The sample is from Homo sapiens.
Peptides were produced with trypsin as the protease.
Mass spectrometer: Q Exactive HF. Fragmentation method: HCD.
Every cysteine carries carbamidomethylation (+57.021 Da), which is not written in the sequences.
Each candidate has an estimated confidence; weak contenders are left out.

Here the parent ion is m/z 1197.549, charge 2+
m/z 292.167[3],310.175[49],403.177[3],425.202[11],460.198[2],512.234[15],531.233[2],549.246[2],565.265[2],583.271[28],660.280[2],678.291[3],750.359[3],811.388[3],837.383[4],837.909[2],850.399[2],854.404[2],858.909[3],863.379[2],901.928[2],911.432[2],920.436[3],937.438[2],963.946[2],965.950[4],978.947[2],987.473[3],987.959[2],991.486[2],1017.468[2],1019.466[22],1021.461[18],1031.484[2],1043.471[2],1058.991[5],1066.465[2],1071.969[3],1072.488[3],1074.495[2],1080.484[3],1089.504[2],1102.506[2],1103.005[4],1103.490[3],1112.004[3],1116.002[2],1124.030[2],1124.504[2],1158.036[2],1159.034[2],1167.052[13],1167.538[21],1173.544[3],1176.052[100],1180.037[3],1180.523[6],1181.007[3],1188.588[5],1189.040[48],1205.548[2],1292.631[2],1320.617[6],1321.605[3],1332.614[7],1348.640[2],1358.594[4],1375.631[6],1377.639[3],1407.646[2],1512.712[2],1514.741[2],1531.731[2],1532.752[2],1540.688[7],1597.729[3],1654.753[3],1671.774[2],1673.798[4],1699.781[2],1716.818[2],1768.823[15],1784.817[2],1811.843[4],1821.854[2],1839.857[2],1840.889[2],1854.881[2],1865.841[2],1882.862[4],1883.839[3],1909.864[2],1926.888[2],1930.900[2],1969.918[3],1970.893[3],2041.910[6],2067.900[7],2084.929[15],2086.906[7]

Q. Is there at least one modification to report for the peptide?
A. Affirmative: citrullination on R17.

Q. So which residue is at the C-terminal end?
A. Lysine, symbol K.

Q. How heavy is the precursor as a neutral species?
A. The value is 2393.083 Da, the product of (m/z − 1.00728) and 2.

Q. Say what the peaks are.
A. y2+ at 310.18, y3+ at 425.20, y4+ at 512.23, y5+ at 583.27, y8+ at 854.40, y9+ at 1017.47, y10+ at 1074.50, y13+ at 1375.63, y14+ at 1531.73, y16+ at 1716.82, y16++ at 858.91, y19++ at 987.47, y20++ at 1080.48, y21++ at 1124.03, b5+ at 549.25, b6+ at 678.29, b8+ at 863.38, b9+ at 1019.47, b11+ at 1173.54, b12+ at 1320.62, b13+ at 1377.64, b14+ at 1540.69, b15+ at 1597.73, b16+ at 1654.75, b17+ at 1811.84, b18+ at 1882.86, b19+ at 1969.92, b20+ at 2084.93, b21++ at 1124.50, y2-H2O+ at 292.17, y5-H2O+ at 565.27, y8-NH3+ at 837.38, y13-NH3+ at 1358.59, y16-NH3+ at 1699.78, y16-NH3++ at 850.40, y19-NH3++ at 978.95, y20-NH3++ at 1071.97, b3-H2O+ at 403.18, b4-H2O+ at 460.20, b5-H2O+ at 531.23, b6-H2O+ at 660.28, b18-NH3+ at 1865.84, b20-NH3+ at 2067.90, b21-NH3++ at 1116.00, a14+ at 1512.71, a18+ at 1854.88, precursor-NH3++ at 1189.04

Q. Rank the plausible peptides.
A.
1. FSWGAEGQRPGFGYGGR(cit)ASDYK: 90%

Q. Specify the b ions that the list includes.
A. b5, b6, b8, b9, b11, b12, b13, b14, b15, b16, b17, b18, b19, b20 and b21.

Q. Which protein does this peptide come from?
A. Myelin basic protein (MBP, P02686), residues 248 to 269.

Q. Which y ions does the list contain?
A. y2, y3, y4, y5, y8, y9, y10, y13, y14, y16, y19, y20 and y21.

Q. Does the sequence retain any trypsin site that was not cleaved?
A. Missed cleavages: none.